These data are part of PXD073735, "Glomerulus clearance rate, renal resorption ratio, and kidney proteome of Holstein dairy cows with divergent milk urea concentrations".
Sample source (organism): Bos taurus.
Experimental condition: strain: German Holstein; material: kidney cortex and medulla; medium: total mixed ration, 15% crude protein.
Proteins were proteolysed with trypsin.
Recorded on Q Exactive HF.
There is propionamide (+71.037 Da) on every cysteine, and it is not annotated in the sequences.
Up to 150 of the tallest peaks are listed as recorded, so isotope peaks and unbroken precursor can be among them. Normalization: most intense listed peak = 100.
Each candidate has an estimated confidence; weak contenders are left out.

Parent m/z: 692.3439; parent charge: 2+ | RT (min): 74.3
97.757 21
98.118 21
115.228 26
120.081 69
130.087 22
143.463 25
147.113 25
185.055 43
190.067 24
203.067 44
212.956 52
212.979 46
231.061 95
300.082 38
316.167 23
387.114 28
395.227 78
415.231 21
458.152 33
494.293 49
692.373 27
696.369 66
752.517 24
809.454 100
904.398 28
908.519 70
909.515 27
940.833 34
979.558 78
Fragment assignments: y1 147.113, y3 395.227, y4 494.293, y5 696.369, y6 809.454, y7 908.519, y8 979.558, b2 231.061, y1-NH3 130.087, b3-H2O 300.082, b4-H2O 387.114, b5-H2O 458.152, a2 203.067, int IW[Oxidation] 316.167, int VIW[Oxidation] 415.231, imm F 120.081, y7 isotope 909.515
Potential peptides:
#1 DDSSAVIW[Oxidation]VTFK (very likely)
PTMs: oxidation on W8 | Elemental formula: C63H94N14O21 | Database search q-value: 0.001 | Protein's organism: Bos taurus | Precursor neutral mass: 1382.673 Da | Residues the ladder does not order: T10-F11